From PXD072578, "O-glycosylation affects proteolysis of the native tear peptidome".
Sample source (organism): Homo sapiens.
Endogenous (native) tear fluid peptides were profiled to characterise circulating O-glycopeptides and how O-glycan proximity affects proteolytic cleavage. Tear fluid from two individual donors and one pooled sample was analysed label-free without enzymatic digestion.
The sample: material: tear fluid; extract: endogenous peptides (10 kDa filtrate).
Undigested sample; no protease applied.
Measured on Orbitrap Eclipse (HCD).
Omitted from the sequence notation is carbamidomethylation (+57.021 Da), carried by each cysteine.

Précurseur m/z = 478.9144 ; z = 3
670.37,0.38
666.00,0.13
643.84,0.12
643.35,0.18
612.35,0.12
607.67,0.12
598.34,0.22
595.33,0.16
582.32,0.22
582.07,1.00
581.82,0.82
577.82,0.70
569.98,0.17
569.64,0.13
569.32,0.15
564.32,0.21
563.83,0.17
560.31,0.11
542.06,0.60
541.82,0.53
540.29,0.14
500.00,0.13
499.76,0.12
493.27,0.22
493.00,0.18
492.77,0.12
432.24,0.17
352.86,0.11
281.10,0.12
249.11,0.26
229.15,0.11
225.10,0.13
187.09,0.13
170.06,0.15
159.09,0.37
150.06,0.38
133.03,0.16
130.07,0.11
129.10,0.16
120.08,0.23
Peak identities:
| m/z | ion |
|---|---|
| 150.06 | y1 |
| 281.10 | y2 |
| 225.10 | b2 |
| 595.33 | b5 |
| 492.77 | b8^2 |
| 577.82 | b10^2 |
| 643.35 | b11^2 |
| 569.32 | b10-NH3^2 |
| 120.08 | imm F |
Interpretation: SHRTLKNFGLMM (confidence 0.90)
Mods: none; Monoisotopic mass: 1433.7272 Da; Precursor error: -4.0 ppm; Matched intensity: 22%; Cleavages seen: 5 of 11; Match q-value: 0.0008; Protein's organism: Homo sapiens; Residues the ladder does not order: S1-H2, R3-L5, K6-F8, G9-L10